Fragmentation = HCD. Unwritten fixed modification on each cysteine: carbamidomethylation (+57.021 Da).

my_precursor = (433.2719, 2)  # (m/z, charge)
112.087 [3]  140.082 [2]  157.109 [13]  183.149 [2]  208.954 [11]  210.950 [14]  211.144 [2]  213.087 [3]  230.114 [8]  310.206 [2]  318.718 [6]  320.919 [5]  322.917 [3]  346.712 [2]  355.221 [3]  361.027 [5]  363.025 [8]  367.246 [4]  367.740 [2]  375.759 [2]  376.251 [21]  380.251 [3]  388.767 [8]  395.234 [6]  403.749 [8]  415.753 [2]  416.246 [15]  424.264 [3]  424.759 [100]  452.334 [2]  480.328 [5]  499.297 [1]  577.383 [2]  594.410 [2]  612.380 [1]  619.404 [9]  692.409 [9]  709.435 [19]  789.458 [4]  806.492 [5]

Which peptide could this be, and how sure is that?
RPIIRPN
Match confidence: very high, 99%

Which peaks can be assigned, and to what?
230.114: y2
499.297: y4
612.380: y5
709.435: y6
355.221: y6++
367.246: b3
480.328: b4
318.718: b5++
213.087: y2-NH3
692.409: y6-NH3
619.404: b5-NH3
310.206: b5-NH3++
452.334: a4
424.264: p-H2O++
424.759: p-NH3++
183.149: internal PI-CO
211.144: internal PI
577.383: internal PIIRP
112.087: Imm-R-NH3

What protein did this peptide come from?
Dual specificity protein phosphatase 21 (DUSP21, Q9H596), residues 140 to 146 (not unique: other genes encoding it, 1).

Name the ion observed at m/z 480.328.
The identity of the m/z 480.328 peak is b4: the first 4 residues (RPII), charge 1+.

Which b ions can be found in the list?
b3, b4 and b5.

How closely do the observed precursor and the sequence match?
The calculated value is m/z 433.2720, and the resulting error is -0.1 ppm.